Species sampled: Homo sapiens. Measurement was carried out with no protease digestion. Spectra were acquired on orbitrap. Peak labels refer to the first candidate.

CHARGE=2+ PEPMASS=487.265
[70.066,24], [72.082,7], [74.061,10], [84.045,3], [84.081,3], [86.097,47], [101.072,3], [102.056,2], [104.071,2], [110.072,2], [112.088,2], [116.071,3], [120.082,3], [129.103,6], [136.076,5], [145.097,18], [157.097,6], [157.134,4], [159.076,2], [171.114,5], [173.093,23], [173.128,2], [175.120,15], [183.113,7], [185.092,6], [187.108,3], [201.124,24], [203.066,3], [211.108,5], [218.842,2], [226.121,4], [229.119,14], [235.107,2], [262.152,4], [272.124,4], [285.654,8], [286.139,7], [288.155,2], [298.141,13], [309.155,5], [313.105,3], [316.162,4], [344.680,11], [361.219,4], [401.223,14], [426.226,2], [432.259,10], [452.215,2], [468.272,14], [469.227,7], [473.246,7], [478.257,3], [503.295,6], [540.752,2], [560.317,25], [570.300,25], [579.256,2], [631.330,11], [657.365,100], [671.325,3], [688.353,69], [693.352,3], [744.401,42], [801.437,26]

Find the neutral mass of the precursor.
The m/z less the proton mass (1.00728), all multiplied by 2, is 972.515 Da.

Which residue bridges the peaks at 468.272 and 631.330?
The interval measures 163.058 and matches tyrosine (Y), residue mass 163.063.

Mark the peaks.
{"y1 +R": 175.120, "y4 +GHV": 468.272, "y5 +Y": 631.330, "y6 +G": 688.353, "y6^2+": 344.680, "y7 +I": 801.437, "y7^2+": 401.223, "b2 +TA": 173.093, "y6-17": 671.325, "a1": 74.061, "a2": 145.097, "p-18^2+": 478.257, "V immonium": 72.082, "L/I immonium": 86.097, "H immonium": 110.072, "R-17 immonium": 112.088, "Y immonium": 136.076}

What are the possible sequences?
TAIGYGHVR [very high, 99%]

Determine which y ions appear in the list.
y1, y4, y5, y6 and y7.